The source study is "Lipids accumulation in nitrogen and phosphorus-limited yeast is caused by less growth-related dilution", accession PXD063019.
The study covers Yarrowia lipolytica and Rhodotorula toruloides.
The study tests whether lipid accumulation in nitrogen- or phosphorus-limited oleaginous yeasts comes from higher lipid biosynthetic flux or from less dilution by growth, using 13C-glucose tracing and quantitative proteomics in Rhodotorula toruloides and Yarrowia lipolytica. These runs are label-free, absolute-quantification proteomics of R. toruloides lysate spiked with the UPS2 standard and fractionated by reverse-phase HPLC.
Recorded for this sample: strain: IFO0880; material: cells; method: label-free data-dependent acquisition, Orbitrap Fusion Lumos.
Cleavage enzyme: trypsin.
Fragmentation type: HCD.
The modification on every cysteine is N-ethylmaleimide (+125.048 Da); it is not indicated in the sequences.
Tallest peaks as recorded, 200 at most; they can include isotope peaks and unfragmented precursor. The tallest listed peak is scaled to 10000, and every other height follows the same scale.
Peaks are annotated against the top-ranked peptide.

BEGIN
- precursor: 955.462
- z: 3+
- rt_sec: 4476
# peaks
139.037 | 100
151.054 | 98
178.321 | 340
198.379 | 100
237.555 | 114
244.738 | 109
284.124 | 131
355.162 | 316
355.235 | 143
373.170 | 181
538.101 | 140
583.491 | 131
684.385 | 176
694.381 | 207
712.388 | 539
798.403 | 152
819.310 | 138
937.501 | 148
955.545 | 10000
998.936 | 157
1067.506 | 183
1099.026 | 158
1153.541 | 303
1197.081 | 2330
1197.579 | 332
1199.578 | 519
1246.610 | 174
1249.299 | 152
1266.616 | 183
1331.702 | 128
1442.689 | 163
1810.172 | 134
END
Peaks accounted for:
- 284.124: b(3)-H2O
- 355.162: b(4)-H2O
- 373.170: b(4)
- 1099.026: y(19)++
- 1153.541: y(11)
- 1197.081: y(21)++
- 1197.579: y(21)++ iso1
- 1246.610: y(22)++
- 1266.616: y(12)
Candidates: {"EATAVPVSIHCDHLISAYEGAEADLK": 0.60, "none of these": 0.40}